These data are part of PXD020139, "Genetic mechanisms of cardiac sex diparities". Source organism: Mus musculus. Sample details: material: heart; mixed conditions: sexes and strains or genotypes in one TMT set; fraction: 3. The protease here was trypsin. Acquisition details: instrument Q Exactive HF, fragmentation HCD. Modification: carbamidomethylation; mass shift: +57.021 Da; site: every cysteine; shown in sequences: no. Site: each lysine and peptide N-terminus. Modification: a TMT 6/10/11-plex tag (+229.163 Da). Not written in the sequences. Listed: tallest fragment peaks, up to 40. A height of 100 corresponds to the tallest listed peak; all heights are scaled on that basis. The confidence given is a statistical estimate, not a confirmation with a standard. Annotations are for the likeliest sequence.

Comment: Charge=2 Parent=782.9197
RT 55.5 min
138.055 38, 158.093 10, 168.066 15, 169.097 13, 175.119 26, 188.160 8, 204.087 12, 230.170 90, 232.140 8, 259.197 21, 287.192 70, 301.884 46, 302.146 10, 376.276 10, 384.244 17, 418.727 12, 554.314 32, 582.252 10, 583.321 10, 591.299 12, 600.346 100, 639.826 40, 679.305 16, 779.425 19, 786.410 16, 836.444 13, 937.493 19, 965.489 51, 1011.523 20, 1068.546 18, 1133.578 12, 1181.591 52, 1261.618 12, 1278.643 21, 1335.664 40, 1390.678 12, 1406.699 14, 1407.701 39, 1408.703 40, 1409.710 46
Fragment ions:
  600.346 y6
  230.170 whole tag
  287.192 b1
  1181.591 y12
  965.489 b8
  639.826 y13^2
  554.314 b4
  175.119 y1
  1278.643 y13
  259.197 a1
  1011.523 y10
  937.493 a8
  779.425 b6
  1068.546 y11
  384.244 b2
  786.410 y8
  836.444 b7
  169.097 internal PA
  591.299 y12^2
  1133.578 b10
  1261.618 y13-NH3
  582.252 internal P(ox)GPQGE
  158.093 y1-NH3
  583.321 y6-NH3
  302.146 y3-NH3
  232.140 y2
Proposed peptide: GPP(ox)GPQGEPALSGR 0.90
Formula: C64[13C]4H110N19[15N]O22
Calculated monoisotopic mass: 1563.8208 Da
Share of listed intensity explained: 67%
Taxon: Mus musculus